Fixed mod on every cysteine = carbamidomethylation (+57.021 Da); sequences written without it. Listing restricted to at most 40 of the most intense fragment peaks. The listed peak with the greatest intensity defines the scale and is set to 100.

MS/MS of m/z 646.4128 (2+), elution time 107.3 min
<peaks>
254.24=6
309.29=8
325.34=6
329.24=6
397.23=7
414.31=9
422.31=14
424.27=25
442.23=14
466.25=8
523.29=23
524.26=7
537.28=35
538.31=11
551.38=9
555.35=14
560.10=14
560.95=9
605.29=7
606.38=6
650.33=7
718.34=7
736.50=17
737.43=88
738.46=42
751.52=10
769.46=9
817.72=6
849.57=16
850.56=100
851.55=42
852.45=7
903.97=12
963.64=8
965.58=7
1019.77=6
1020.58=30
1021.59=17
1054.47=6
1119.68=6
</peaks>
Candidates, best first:
1. ATVGILITTIASK(+4) (prob. 0.99)
Elemental formula: C58H102[2H]4N14O18
Precursor error: +3.9 ppm
Order not fixed by the main ion series: A1-T2, I7-T8, A11-K13
Annotated peaks:
y3 309.29
y4 422.31
y5 523.29
y7 737.43
y8 850.56
y9 963.64
y10 1020.58
y11 1119.68
b4 329.24
b5 442.23
b6 555.35
b8 769.46
y11-H2O++ 551.38
b3-H2O 254.24
b5-H2O 424.27
b6-H2O 537.28
b7-H2O 650.33
b8-H2O 751.52
b10-H2O 965.58
a5 414.31
y5 isotope 524.26
b6-H2O isotope 538.31
y7 isotope 738.46
y8 isotope 851.55
y10 isotope 1021.59

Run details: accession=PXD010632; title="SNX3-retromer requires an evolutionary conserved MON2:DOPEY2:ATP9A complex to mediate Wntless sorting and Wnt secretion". The sample material stems from Homo sapiens. The sample: strain: RPE-1; material: cell lysate; extract: GFP nanotrap immunoprecipitation; silac channels: GFP (light), GFP-SNX3 (medium), GFP-SNX12 (heavy). Enzymatic digestion was performed using trypsin. Which instrument and fragmentation? LTQ Orbitrap Velos and CID. Fragment tolerance: 0.5 m/z.